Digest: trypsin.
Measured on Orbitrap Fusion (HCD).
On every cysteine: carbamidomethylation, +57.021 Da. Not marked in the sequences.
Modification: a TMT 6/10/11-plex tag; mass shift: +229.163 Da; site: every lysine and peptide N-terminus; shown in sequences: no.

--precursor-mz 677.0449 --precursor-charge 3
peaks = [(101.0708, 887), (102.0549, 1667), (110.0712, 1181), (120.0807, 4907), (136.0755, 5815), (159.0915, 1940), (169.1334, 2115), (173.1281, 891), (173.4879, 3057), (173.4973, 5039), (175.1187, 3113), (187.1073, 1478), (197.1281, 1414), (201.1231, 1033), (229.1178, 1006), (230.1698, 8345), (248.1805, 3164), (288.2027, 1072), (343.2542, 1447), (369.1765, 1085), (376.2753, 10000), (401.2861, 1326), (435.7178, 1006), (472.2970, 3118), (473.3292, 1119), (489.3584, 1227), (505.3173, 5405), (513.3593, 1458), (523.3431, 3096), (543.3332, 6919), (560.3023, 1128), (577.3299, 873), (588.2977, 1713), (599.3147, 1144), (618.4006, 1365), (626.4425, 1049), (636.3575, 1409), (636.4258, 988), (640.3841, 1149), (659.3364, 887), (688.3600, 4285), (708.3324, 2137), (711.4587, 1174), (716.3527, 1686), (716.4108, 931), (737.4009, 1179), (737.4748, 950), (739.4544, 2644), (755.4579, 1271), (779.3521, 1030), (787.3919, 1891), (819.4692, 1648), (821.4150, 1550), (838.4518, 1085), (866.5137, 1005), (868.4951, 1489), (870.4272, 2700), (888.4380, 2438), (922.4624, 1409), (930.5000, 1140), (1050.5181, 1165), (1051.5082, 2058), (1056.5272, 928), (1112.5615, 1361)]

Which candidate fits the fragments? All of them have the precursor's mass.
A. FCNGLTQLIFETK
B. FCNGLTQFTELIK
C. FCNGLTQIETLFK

Candidate C, FCNGLTQIETLFK. How many b and y ions match? 6 for A, 6 for B and 9 for C.

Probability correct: 99%
Ions assigned: y1 = 376.2753, y2 = 523.3431, y3 = 636.4258, y4 = 737.4748, y5 = 866.5137, b4 = 708.3324, b5 = 821.4150, b6 = 922.4624, b7 = 1050.5181, imm(Q) = 101.0708, imm(E) = 102.0549, imm(F) = 120.0807, tag ion = 230.1698